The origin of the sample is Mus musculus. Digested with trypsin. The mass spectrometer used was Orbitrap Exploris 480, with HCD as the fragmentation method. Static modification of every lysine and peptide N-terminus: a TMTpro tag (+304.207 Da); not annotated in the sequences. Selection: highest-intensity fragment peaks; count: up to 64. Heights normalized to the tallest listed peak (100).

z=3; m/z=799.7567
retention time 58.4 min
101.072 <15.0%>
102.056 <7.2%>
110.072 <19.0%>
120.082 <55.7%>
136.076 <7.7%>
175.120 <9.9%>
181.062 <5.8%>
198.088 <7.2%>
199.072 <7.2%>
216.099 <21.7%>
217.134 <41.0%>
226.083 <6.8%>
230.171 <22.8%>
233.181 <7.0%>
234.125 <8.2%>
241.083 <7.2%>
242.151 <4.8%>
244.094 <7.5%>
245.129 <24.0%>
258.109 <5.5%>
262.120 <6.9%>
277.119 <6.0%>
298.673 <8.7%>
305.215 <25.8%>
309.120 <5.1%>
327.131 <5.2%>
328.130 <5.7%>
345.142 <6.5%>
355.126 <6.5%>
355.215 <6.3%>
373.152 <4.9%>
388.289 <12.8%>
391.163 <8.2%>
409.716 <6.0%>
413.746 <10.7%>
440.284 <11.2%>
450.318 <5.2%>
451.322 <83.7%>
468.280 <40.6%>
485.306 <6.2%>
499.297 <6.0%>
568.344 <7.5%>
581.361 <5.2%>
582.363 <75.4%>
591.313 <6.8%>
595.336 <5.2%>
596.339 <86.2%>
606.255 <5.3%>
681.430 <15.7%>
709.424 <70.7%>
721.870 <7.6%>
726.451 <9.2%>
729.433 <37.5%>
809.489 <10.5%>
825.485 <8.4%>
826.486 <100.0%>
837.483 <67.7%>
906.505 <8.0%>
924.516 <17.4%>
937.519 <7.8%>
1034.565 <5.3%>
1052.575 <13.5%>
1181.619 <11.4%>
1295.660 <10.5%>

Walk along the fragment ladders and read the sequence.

The precursor's neutral mass is 2396.248 Da, given m/z 799.7567 and charge 3+.

The y ladder begins at 19.018 (water plus a proton) and is read from the C-terminus:
y1 451.322: +432.304 = K(+304.21)
y2 582.363: +131.041 = M
y3 729.433: +147.070 = F
y4 826.486: +97.053 = P
Step from the final y ion to the whole peptide (MH+): 1570.77 = a gap, left open

b series | from N-terminus | start H+ (1.007):
b1 468.280: +467.273 = Y with the terminal +304.21
b2 596.339: +128.059 = Q
b3 709.424: +113.085 = L/I
b4 837.483: +128.059 = Q
b5 924.516: +87.033 = S
b6 1052.575: +128.059 = Q
b7 1181.619: +129.044 = E
b8 1295.660: +114.041 = N

b 1295.660 plus y 826.486 differs from the neutral mass plus two protons by 276.12 = a gap, perhaps E + F

These singly charged ions give only part of the sequence: YQLQSQEN[276.12 Da]PFMK. Leu and Ile weigh the same, so both are written L.

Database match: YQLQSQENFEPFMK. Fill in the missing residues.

276.12: FE, 276.111 by calculation
The whole peptide comes to 2396.233 Da, against 2396.248 measured.

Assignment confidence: 99%
Peak annotations: 826.486 is y4, 596.339 is b2, 451.322 is y1, 582.363 is y2, 709.424 is b3, 837.483 is b4, 120.082 is imm. F, 217.134 is internal PF-CO, 468.280 is b1, 729.433 is y3, 305.215 is intact tag, 245.129 is internal PF, 216.099 is internal QS, 924.516 is b5, 681.430 is a3, 101.072 is imm. Q, 1052.575 is b6, 1181.619 is b7, 440.284 is a1, 413.746 is y4++, 1295.660 is b8, 809.489 is a4, 234.125 is internal NF-CO, 391.163 is internal ENF, 906.505 is b5-H2O, 937.519 is y5-H2O, 136.076 is imm. Y, 244.094 is internal EN, 568.344 is a2, 102.056 is imm. E, 198.088 is internal QS-H2O, 262.120 is internal NF, 226.083 is internal EN-H2O, 345.142 is internal SQE, 277.119 is internal FE, 258.109 is internal QE, 1034.565 is b6-H2O, 327.131 is internal SQE-H2O, 373.152 is internal ENF-H2O, 242.151 is internal QL